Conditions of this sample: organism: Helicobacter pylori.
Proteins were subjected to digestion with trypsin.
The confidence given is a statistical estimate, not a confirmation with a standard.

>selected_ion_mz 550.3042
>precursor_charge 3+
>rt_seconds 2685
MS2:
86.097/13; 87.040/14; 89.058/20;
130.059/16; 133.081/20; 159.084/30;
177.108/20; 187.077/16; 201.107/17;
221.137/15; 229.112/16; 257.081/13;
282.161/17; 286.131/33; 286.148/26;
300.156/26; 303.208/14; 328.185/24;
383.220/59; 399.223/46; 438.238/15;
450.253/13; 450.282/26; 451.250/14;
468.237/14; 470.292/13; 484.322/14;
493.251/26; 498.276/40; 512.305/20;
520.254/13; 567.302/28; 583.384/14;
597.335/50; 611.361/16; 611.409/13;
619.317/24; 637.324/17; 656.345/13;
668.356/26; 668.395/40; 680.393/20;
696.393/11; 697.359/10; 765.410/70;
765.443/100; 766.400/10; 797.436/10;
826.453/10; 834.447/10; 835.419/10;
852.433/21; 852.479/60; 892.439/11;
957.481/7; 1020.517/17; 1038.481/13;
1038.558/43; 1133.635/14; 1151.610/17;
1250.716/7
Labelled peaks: 86.097 imm. L/I, 300.156 internal ADL, 303.208 y3, 383.220 y7(2+), 399.223 b4, 450.282 y4, 567.302 y10-H2O(2+), 597.335 y5, 668.395 y6, 765.443 y7, 834.447 y8-H2O, 835.419 y8-NH3, 852.479 y8, 1020.517 y9-H2O, 1038.558 y9, 1133.635 y10-H2O, 1151.610 y10, 1250.716 y11
Interpretation: VADLVLWSPAFFGVK, 0.90
PTMs: none
Monoisotopic mass: 1647.9025 Da
Error: -7.1 ppm
Matched intensity: 42%
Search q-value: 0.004
Organism: Helicobacter pylori
Precursor neutral mass: 1647.891 Da
Residues whose order the peaks leave open: V1-L4, G13-K15